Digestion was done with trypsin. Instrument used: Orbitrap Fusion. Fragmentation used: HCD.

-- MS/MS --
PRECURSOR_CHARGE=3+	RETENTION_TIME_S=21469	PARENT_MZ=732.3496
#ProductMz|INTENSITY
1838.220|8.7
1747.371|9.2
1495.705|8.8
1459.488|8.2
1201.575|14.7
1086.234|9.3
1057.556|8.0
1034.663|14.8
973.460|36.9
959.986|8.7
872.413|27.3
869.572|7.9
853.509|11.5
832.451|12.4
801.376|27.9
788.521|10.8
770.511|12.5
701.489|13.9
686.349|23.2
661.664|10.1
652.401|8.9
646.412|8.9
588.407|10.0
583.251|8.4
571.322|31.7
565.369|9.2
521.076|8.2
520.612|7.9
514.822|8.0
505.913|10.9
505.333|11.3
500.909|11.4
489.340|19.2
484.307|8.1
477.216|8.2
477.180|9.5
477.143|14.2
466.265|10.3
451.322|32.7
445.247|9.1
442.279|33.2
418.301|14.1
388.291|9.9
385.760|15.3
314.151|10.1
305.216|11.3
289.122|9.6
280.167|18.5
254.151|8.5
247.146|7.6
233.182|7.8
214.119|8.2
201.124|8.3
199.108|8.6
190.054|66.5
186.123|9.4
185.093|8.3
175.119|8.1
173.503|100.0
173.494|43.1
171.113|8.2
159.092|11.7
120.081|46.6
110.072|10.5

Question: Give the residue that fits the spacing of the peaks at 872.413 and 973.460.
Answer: The observed gap, 101.047, agrees with the residue mass of threonine (T), 101.048.

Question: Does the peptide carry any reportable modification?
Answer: Yes; acetylation on the N-terminus and oxidation on M1.

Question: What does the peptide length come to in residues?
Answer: Length: 19 residues.

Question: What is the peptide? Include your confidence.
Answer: (ac)-M(ox)VNPTVFFDITADDEPLGR
Confidence in the match: very strong, 99%

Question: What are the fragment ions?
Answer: 120.081 (imm F), 175.119 (y1), 190.054 (b1), 289.122 (b2), 442.279 (y4), 445.247 (internal PTVF), 571.322 (y5), 583.251 (b5-H2O), 686.349 (y6), 801.376 (y7), 872.413 (y8), 973.460 (y9), 1201.575 (y11), 1495.705 (y13)

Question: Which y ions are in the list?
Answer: y1, y4, y5, y6, y7, y8, y9, y11 and y13.

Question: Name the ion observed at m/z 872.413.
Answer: That peak, m/z 872.413, is y8: the last 8 residues (ADDEPLGR), charge 1+.